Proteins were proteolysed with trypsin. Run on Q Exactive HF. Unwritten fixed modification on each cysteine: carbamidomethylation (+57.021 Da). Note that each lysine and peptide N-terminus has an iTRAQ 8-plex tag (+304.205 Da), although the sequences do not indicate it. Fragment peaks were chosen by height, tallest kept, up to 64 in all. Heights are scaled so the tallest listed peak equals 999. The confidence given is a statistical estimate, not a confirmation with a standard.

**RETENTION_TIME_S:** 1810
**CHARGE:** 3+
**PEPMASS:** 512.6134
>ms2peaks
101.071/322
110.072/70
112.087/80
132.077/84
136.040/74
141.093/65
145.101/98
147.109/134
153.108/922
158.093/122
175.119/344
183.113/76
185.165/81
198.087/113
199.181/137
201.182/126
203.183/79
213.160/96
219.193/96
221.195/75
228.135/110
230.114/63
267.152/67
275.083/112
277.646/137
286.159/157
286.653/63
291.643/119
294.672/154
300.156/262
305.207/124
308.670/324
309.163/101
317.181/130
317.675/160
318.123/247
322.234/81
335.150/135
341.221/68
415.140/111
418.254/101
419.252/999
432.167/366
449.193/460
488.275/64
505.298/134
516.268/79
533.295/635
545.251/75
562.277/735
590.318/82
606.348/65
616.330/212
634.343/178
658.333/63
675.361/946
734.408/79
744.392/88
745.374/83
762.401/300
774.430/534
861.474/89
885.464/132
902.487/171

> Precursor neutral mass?
Multiplying (m/z − 1.00728) by 3 gives a neutral mass of 1534.818 Da.

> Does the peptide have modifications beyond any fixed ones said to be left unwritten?
No, there is none to report.

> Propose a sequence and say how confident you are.
NNTQVLINCR (0.99)

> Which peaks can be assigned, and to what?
{"101.07": "immonium Q", "112.09": "immonium R-NH3", "158.09": "y1-NH3", "175.12": "y1", "185.17": "VL-CO internal", "213.16": "VL internal", "228.14": "QV internal", "230.11": "TQ internal", "275.08": "NC internal", "318.12": "y2-NH3", "335.15": "y2", "341.22": "QVL internal", "419.25": "b1", "432.17": "y3-NH3", "449.19": "y3", "505.30": "a2", "516.27": "b2-NH3", "533.30": "b2", "545.25": "y4-NH3", "562.28": "y4", "606.35": "a3", "616.33": "b3-H2O", "634.34": "b3", "658.33": "y5-NH3", "675.36": "y5", "734.41": "a4", "744.39": "b4-H2O", "745.37": "b4-NH3", "762.40": "b4", "774.43": "y6", "861.47": "b5", "885.46": "y7-NH3", "902.49": "y7"}